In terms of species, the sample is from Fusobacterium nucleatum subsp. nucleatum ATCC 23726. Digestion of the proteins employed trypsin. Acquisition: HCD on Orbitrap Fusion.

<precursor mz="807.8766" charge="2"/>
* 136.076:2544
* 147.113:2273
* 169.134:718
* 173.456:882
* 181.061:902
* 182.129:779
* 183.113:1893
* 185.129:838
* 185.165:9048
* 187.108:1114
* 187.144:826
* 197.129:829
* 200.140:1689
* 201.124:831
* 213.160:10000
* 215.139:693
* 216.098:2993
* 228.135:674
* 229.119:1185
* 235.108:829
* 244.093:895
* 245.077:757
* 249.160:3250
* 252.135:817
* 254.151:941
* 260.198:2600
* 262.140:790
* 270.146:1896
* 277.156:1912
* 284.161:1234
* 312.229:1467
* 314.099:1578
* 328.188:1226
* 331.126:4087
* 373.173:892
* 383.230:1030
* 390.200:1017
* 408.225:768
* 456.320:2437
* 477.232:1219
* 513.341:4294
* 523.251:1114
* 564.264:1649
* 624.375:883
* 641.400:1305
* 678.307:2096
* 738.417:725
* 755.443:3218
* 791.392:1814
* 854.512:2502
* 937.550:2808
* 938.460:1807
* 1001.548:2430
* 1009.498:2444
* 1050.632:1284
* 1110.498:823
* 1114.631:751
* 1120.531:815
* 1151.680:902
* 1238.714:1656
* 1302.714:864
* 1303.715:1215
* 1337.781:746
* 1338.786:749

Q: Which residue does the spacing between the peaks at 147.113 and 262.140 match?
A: Between the peaks lies a gap of 115.027, matching aspartate (D), for which the residue mass is 115.027.

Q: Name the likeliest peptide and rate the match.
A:
* SQDFQAFLNSSQDK	99%

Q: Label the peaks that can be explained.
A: 147.113 y1; 262.140 y2; 390.200 y3; 477.232 y4; 564.264 y5; 678.307 y6; 791.392 y7; 938.460 y8; 1009.498 y9; 216.098 b2; 331.126 b3; 373.173 y3-17; 1120.531 y10-17; 314.099 b3-17
Likely also present: LVVSTIM[Oxidation]VNQGPVLK (2+), giving 213.160 b2; 260.198 y2; 312.229 b3; 456.320 y4; 513.341 y5; 641.400 y6; 755.443 y7; 854.512 y8; 1001.548 y9; 1114.631 y10; 1302.714 y12